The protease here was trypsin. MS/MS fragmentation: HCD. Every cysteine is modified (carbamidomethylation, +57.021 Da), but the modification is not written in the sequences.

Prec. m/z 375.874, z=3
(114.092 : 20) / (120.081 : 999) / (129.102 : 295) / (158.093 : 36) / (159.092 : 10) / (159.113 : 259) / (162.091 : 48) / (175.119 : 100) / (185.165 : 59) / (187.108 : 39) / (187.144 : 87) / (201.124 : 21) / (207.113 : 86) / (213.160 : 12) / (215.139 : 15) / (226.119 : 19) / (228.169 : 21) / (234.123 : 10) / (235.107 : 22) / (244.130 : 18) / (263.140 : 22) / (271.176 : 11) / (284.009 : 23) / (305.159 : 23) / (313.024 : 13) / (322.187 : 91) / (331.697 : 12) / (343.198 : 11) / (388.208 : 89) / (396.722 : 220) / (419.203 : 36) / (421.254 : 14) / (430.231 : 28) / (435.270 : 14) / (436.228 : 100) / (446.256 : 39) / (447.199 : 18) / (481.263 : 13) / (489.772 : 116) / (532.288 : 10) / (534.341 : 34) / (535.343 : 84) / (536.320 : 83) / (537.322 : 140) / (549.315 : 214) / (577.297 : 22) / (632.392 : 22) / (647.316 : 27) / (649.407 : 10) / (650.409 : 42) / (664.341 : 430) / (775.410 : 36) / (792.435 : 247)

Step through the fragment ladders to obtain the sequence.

Precursor m/z = 375.874, charge = 3+, neutral mass = 1124.600 Da.

y ladder (C-terminus first), start = water + proton (19.018):
y1 175.119: +156.101 = R
y2 322.187: +147.068 = F
y3 436.228: +114.041 = N
y4 549.315: +113.087 = L/I
y5 664.341: +115.026 = D
y6 792.435: +128.094 = K
What remains between the final y ion and the whole peptide (MH+)? 333.17 = a gap that this step does not resolve

The b ions, taken from the N-terminus, build up from a proton (1.007):
b2 235.107: +234.100 = a gap that fits A + Y, or F + S, or H + P (order open)
b? 577.297: +342.190 = a gap that fits R + W (order open)

b 235.107 plus y 792.435 differs from the neutral mass plus two protons by 99.07 = V

Result: [234.100 Da]VKDLNFR, incomplete where a mass is shown. Any L could be I.

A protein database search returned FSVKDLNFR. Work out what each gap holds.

234.100 = FS (calculated 234.100)
Its calculated mass is 1124.598 Da, and the precursor gives 1124.600.

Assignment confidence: confident
Fragment matches:
175.12 → y1
322.19 → y2
436.23 → y3
549.32 → y4
664.34 → y5
792.44 → y6
396.72 → y6^2
446.26 → y7^2
489.77 → y8^2
235.11 → b2
577.30 → b5
158.09 → y1-17
305.16 → y2-17
419.20 → y3-17
532.29 → y4-17
647.32 → y5-17
775.41 → y6-17
388.21 → y6-17^2
481.26 → y8-17^2
207.11 → a2
159.11 → internal SV-28
187.11 → internal SV
228.17 → internal VK
244.13 → internal KD
343.20 → internal VKD
430.23 → internal SVKD
120.08 → imm(F)